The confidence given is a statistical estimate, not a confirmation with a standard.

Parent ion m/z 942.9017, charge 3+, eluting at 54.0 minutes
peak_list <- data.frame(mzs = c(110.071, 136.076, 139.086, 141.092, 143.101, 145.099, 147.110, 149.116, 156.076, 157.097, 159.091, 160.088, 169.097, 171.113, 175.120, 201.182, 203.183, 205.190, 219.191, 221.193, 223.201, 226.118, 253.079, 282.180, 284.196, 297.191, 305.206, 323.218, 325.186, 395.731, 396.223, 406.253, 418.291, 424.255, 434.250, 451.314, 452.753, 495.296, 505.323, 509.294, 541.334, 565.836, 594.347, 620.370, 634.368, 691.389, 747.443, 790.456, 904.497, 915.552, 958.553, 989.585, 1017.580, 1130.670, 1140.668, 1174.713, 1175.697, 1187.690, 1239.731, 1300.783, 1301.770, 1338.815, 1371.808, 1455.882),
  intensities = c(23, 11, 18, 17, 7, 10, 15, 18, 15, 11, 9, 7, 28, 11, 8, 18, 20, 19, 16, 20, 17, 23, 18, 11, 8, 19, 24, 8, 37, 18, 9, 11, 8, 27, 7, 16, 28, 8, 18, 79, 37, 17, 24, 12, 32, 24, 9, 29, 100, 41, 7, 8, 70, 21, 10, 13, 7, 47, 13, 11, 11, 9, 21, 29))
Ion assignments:
ion	m/z
y6	541.334
y9 +SNK[iTRAQ8plex]	1174.713
y12 +PAI	1455.882
b1 +[iTRAQ8plex]-T	406.253
b2 +V	505.323
b3 +E	634.368
b4 +G	691.389
b5 +V	790.456
b6 +N	904.497
b7 +I	1017.580
b8 +I	1130.670
b9 +G	1187.690
b10 +L	1300.783
b11 +A	1371.808
a7	989.585
internal PGA	226.118
internal LAP	282.180
internal IIG	284.196
internal PGAV	325.186
internal PGAVV	424.255
internal PAISNK[iTRAQ8plex]	915.552
Rank 1: [iTRAQ8plex]-TVEGVNIIGLAPAISNK[iTRAQ8plex]PGAVVV
Confidence: high, 99%
Modified residues: an iTRAQ 8-plex tag on the N-terminus and an iTRAQ 8-plex tag on K17 | Monoisotopic mass: 2825.6840 Da | Precursor error: -0.3 ppm | Backbone bonds with an ion: 13 of 22 | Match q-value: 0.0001 | Protein: Peptidase M28 domain-containing protein (C7M84_012066, A0A423SZU1) | Protein positions: 85-107

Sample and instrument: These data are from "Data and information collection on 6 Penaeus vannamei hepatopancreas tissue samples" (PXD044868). Sample: Penaeus vannamei. Sample conditions: material: hepatopancreas; treatment: white spot syndrome virus infection; time: 12 h post infection. Digestion of the proteins employed trypsin. The instrument was Q Exactive HF.